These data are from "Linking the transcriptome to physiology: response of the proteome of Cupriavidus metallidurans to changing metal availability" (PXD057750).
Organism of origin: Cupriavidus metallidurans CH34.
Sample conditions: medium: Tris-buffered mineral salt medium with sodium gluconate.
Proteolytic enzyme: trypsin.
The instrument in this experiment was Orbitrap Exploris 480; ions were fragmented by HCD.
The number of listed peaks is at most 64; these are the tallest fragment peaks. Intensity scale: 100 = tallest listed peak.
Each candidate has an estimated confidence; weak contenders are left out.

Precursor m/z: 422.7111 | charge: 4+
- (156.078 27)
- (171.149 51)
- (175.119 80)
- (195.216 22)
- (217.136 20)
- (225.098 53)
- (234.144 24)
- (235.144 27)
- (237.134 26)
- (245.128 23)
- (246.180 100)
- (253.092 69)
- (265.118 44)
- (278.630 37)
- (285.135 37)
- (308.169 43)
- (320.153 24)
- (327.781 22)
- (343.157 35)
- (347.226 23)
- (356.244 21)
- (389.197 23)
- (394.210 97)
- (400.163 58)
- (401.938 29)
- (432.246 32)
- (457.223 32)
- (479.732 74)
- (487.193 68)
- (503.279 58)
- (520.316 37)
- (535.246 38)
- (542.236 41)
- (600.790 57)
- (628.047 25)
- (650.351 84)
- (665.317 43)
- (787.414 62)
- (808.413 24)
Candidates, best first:
  FDHSPFAVHFAGEVK (firm, 98%)
Modified residues: none; Monoisotopic mass: 1686.8154 Da; Precursor error: -0.1 ppm; Matched intensity: 36%; Taxon: Cupriavidus metallidurans; Order not fixed by the main ion series: F1-H3, P5-V8, G12-E13, V14-K15
Peak labels:
y2	246.18
y7++	394.21
y6	650.35
b4	487.19
y7	787.41
b3	400.16
y5	503.28
internal-AVH	308.17
y4	432.25